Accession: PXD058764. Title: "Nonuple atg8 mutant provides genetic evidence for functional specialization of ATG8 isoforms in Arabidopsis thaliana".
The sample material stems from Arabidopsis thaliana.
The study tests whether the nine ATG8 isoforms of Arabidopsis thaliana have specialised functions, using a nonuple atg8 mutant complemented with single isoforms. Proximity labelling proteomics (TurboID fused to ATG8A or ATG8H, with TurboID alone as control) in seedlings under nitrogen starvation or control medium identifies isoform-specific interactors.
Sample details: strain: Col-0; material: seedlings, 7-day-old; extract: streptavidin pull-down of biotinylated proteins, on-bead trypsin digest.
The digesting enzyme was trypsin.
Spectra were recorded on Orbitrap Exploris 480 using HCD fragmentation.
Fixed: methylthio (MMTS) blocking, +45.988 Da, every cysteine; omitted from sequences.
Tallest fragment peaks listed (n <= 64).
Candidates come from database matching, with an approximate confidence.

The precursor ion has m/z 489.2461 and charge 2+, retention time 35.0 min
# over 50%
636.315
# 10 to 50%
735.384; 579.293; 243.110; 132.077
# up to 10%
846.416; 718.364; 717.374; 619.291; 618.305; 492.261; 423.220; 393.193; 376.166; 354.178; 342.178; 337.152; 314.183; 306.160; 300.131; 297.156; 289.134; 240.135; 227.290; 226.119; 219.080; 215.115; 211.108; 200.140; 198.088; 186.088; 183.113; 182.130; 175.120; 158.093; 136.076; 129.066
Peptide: GGQVGSVSMR
How sure: 99%
Other candidates: n/a
Mods: none
Formula: C38H68N14O14S
Precursor error: +1.7 ppm
Backbone bonds with an ion: 7 of 9
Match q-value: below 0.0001
Observed mass: 976.478 Da
Residues the ladder does not order: G1-Q3
Marked peaks: y1-NH3 = 158.093; y1 = 175.120; internal GQ = 186.088; a3 = 215.115; internal SM = 219.080; b3 = 243.110; y2-NH3 = 289.134; y2 = 306.160; a4 = 314.183; b4 = 342.178; y3-NH3 = 376.166; y3 = 393.193; y8-H2O 2+ = 423.220; y4 = 492.261; y5 = 579.293; y6-H2O = 618.305; y6-NH3 = 619.291; y6 = 636.315; y7-H2O = 717.374; y7-NH3 = 718.364; y7 = 735.384; y8-NH3 = 846.416